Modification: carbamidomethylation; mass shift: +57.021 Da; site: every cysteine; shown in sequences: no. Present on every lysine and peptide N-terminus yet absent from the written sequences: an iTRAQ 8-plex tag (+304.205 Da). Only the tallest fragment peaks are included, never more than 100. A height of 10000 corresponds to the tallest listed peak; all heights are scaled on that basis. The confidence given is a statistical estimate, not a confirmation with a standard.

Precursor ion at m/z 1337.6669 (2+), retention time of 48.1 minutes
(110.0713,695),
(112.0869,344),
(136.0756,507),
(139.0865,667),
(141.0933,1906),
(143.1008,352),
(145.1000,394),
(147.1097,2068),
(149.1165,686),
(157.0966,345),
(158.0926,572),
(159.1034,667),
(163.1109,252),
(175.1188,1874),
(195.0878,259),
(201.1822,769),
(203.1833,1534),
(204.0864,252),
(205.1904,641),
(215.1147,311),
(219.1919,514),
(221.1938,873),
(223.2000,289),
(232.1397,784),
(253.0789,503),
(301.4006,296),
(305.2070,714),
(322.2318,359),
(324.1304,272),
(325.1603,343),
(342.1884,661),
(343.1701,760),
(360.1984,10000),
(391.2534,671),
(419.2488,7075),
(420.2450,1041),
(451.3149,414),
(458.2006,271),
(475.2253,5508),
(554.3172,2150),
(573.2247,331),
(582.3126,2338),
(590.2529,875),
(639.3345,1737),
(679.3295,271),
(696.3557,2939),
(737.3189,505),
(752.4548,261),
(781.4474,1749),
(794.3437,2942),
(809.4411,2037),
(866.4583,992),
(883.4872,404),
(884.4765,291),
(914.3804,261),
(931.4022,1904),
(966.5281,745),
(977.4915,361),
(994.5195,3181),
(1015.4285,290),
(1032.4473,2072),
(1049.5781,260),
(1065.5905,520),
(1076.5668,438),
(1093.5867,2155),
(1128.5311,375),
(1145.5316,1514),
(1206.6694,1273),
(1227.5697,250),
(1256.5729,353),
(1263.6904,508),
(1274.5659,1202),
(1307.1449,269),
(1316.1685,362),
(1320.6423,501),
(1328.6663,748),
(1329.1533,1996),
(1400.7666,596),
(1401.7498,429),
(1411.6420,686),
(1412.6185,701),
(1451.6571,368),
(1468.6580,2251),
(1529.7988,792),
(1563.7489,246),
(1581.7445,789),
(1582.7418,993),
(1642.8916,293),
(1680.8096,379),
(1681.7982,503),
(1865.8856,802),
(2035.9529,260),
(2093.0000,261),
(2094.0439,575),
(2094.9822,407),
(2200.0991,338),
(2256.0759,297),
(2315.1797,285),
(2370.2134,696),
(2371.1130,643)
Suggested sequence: NYGGIGQVIGHEITHGFDDQGR
Reliability: 0.99
Formula: C109[13C]7H176N35[15N]O37
Precursor error: -0.4 ppm
Taxon: Penaeus vannamei
Observed mass: 2673.319 Da
Marked peaks: 110.0713 (H immonium), 112.0869 (R-NH3 immonium), 136.0756 (Y immonium), 158.0926 (y1-NH3), 175.1188 (y1), 195.0878 (internal GH), 215.1147 (y2-NH3), 232.1397 (y2), 324.1304 (internal GHE), 342.1884 (y3-H2O), 343.1701 (y3-NH3), 360.1984 (y3), 391.2534 (a1), 419.2488 (b1), 458.2006 (y4-NH3), 475.2253 (y4), 554.3172 (a2), 573.2247 (y5-NH3), 582.3126 (b2), 590.2529 (y5), 639.3345 (b3), 679.3295 (b4-NH3), 696.3557 (b4), 737.3189 (y6), 781.4474 (a5), 794.3437 (y7), 809.4411 (b5), 866.4583 (b6), 914.3804 (y8-NH3), 931.4022 (y8), 966.5281 (a7), 977.4915 (b7-NH3), 994.5195 (b7), 1015.4285 (y9-NH3), 1032.4473 (y9), 1065.5905 (a8), 1076.5668 (b8-NH3), 1093.5867 (b8), 1128.5311 (y21++), 1145.5316 (y10), 1206.6694 (b9), 1256.5729 (y11-H2O), 1263.6904 (b10), 1274.5659 (y11), 1328.6663 (p-H2O++), 1329.1533 (p-NH3++), 1400.7666 (b11), 1411.6420 (y12), 1451.6571 (y13-NH3), 1468.6580 (y13), 1529.7988 (b12), 1563.7489 (y14-H2O), 1581.7445 (y14), 1582.7418 (y14 M+1), 1642.8916 (b13), 1680.8096 (y15), 1865.8856 (y17), 2093.0000 (y20), 2200.0991 (b18), 2256.0759 (y21), 2315.1797 (b19)

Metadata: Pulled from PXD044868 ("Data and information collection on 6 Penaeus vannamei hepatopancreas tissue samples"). organism=Penaeus vannamei. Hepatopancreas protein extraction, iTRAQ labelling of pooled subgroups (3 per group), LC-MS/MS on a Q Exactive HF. Sample conditions: material: hepatopancreas; treatment: white spot syndrome virus infection; time: 12 h post infection. Digestion: trypsin. MS/MS acquired on Q Exactive HF.